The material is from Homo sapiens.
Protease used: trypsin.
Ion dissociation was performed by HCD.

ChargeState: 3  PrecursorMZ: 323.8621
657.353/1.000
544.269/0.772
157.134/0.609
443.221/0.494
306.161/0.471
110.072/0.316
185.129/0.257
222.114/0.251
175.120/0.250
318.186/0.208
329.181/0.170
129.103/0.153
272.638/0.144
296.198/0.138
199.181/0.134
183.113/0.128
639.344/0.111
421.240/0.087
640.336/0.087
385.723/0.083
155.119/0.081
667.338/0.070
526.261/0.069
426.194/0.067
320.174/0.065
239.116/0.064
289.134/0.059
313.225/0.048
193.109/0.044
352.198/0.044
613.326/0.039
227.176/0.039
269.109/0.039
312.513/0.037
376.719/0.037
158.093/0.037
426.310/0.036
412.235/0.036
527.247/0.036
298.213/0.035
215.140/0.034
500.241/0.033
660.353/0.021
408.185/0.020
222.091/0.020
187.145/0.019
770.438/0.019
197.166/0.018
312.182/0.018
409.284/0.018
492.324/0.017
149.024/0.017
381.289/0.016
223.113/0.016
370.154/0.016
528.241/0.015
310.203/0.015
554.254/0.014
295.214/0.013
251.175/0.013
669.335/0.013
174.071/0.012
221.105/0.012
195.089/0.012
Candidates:
1. KAILTHMR: 0.99
PTMs: none | Formula: C42H76N14O10S | Error: +5.7 ppm | Protein: Protein Wnt-4 (WNT4, P56705) | Protein positions: 196-203 | Taxon: Homo sapiens | Observed mass: 968.564 Da
Interpreted peaks: H immonium (110.072) | int AI-CO (157.134) | y1-NH3+ (158.093) | y1+ (175.120) | b2-NH3+ (183.113) | int AI (185.129) | int LT-CO (187.145) | int IL-CO (199.181) | int LT (215.140) | int TH-H2O (221.105) | y3++ (222.114) | int IL (227.176) | int TH (239.116) | int HM (269.109) | y4++ (272.638) | y2-NH3+ (289.134) | b3-H2O+ (295.214) | b3-NH3+ (296.198) | int AIL (298.213) | y2+ (306.161) | b3+ (313.225) | precursor-NH3+++ (318.186) | y5-H2O++ (320.174) | y5++ (329.181) | int LTH (352.198) | int THM (370.154) | y6-H2O++ (376.719) | y6++ (385.723) | b4-NH3+ (409.284) | y7-H2O++ (412.235) | y7++ (421.240) | y3-NH3+ (426.194) | b4+ (426.310) | y3+ (443.221) | y4-H2O+ (526.261) | y4-NH3+ (527.247) | y4+ (544.269) | y5-H2O+ (639.344) | y5+ (657.353) | y6+ (770.438)